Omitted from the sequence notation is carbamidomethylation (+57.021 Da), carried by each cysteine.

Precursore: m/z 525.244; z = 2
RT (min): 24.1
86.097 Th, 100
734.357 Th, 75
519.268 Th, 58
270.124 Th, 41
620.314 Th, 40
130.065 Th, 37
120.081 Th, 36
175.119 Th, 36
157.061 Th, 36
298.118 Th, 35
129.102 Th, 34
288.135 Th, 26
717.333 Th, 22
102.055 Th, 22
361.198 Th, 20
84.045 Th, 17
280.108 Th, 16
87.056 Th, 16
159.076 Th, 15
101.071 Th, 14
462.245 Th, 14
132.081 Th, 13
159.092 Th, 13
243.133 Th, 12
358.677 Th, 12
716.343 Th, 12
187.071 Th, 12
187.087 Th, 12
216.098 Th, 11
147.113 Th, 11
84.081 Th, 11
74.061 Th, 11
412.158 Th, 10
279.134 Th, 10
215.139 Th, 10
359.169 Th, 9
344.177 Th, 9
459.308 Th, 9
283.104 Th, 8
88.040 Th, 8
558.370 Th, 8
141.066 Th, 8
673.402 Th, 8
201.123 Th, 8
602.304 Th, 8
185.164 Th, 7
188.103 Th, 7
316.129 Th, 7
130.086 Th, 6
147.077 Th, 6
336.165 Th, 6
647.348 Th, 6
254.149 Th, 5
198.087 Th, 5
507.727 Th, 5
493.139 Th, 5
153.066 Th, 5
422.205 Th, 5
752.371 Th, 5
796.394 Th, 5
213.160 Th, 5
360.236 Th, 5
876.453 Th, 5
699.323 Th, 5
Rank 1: EWNTGTWR (prob. 0.99)
Formula: C47H64N14O14
Calculated mass: 1048.4726 Da
Intensity explained: 48%
Backbone bonds with an ion: 6 of 7
Protein: Secretory carrier-associated membrane protein 4 (SCAMP4, Q969E2)
Assignments: 74.061: T immonium | 84.045: E-H2O immonium | 87.056: N immonium | 102.055: a1 | 141.066: internal TG-H2O | 159.076: internal TG | 159.092: W immonium | 175.119: y1 | 188.103: internal NT-CO | 198.087: internal NT-H2O | 216.098: internal NT | 288.135: a2 | 298.118: b2-H2O | 316.129: b2 | 358.677: y6-H2O²⁺ | 359.169: y6-NH3²⁺ | 361.198: y2 | 412.158: b3-H2O | 462.245: y3 | 519.268: y4 | 602.304: y5-H2O | 620.314: y5 | 716.343: y6-H2O | 717.333: y6-NH3 | 734.357: y6

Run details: Sample source (organism): Homo sapiens. Fragmentation | HCD.